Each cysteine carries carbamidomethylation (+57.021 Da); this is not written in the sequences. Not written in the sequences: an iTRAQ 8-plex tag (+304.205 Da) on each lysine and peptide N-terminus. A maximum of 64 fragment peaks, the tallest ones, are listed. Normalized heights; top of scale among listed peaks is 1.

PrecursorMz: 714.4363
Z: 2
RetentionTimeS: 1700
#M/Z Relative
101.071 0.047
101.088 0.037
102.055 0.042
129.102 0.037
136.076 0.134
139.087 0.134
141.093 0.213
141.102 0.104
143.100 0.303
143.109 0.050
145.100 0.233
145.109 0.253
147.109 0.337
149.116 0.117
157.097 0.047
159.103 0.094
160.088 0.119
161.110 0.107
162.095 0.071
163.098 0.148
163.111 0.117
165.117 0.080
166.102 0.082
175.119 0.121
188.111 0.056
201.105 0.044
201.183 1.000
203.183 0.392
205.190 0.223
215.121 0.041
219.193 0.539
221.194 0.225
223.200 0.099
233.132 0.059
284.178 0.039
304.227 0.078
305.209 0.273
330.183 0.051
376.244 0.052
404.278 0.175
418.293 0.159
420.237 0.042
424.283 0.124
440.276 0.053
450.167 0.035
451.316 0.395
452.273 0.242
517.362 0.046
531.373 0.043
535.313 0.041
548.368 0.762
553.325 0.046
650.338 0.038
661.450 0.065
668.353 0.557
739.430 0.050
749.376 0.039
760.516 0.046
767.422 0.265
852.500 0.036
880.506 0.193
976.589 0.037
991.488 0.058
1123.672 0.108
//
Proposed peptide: FTDVLPK
Estimated probability: 98%
Other contenders: none
Modified residues: only the fixed ones; Molecular formula: C53[13C]14H110N14[15N]2O17; Theoretical neutral mass: 1426.8645 Da; Precursor mass error: -4.5 ppm; Precursor neutral mass: 1426.858 Da; Stretches of unproven order: none
Identified fragments:
cleaved tag	305.209
a1	424.283
y1	451.316
b1	452.273
b2-18	535.313
y2	548.368
b2	553.325
b3-18	650.338
y3	661.450
b3	668.353
a4	739.430
y4	760.516
b4	767.422
b5	880.506
y6	976.589

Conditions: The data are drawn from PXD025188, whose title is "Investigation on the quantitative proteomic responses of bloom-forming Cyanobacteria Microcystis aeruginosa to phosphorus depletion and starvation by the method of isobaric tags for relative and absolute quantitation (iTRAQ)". Sample source (organism): Microcystis aeruginosa. Sample conditions: strain: FACHB-905; material: cells; medium: BG-11 with varied phosphorus; time: 7 days; mixed conditions: phosphorus 5.4 mg/L (2 replicates), 0.054 mg/L (3 replicates), 0 mg/L (3 replicates); fraction: SCX fraction 6. Proteolytic enzyme: trypsin. Run on Q Exactive HF, fragmented with HCD.